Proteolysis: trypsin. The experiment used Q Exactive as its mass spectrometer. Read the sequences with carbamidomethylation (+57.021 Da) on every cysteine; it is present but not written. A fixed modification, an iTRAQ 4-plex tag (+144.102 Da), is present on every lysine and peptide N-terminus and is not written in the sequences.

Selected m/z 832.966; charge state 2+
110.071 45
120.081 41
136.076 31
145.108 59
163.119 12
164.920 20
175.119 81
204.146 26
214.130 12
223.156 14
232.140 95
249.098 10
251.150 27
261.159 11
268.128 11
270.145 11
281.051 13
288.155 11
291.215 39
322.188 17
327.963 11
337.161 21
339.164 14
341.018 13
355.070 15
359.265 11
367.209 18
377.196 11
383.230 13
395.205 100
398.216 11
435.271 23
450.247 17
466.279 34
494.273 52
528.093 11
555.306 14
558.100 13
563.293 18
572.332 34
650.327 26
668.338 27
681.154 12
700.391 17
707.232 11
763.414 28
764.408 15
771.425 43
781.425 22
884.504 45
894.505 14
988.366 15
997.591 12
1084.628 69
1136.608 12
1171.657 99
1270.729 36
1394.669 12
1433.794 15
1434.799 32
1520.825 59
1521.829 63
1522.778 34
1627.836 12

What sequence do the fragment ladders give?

For the precursor at m/z 832.966 in charge state 2+, the neutral mass is 1663.917 Da.

Series: y; read from: C-terminus; start: water plus a proton (19.018):
y1 175.119: +156.101 = R
y2 322.188: +147.069 = F
y3 435.271: +113.083 = L/I
y4 572.332: +137.061 = H
y5 700.391: +128.059 = Q
y6 771.425: +71.034 = A
y7 884.504: +113.079 = L/I
y8 997.591: +113.087 = L/I
y9 1084.628: +87.037 = S
y10 1171.657: +87.029 = S
y11 1270.729: +99.072 = V
y12 1433.794: +163.065 = Y
From the last y ion up to MH+: 231.13 = S with the terminal +144.10

From the N-terminus, the b series, with one proton (1.007) as its origin:
b1 232.140: +231.133 = S with the terminal +144.10
b2 395.205: +163.065 = Y
b3 494.273: +99.068 = V
b5 668.338: +174.065 = a gap consistent with S + S
b6 781.425: +113.087 = L/I
b7 894.505: +113.080 = L/I

The match is the peptide SYVSSLLAQHLFR. Its calculated mass is 1663.917 Da. The mass differences alone cannot distinguish L from I.

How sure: 99%
Annotated peaks: y1 = 175.119; y2 = 322.188; y3 = 435.271; y4 = 572.332; y5 = 700.391; y6 = 771.425; y7 = 884.504; y8 = 997.591; y9 = 1084.628; y10 = 1171.657; y11 = 1270.729; y12 = 1433.794; b1 = 232.140; b2 = 395.205; b3 = 494.273; b5 = 668.338; b6 = 781.425; b7 = 894.505; y4-NH3 = 555.306; b2-H2O = 377.196; b4-H2O = 563.293; b5-H2O = 650.327; b6-H2O = 763.414; a1 = 204.146; a2 = 367.209; a3 = 466.279; internal HL-CO = 223.156; internal HL = 251.150; internal LF = 261.159; internal SSL-H2O = 270.145; internal SSL = 288.155; internal AQH = 337.161; internal HLF = 398.216; internal LAQH = 450.247; H immonium = 110.071; F immonium = 120.081; Y immonium = 136.076; cleaved tag = 145.108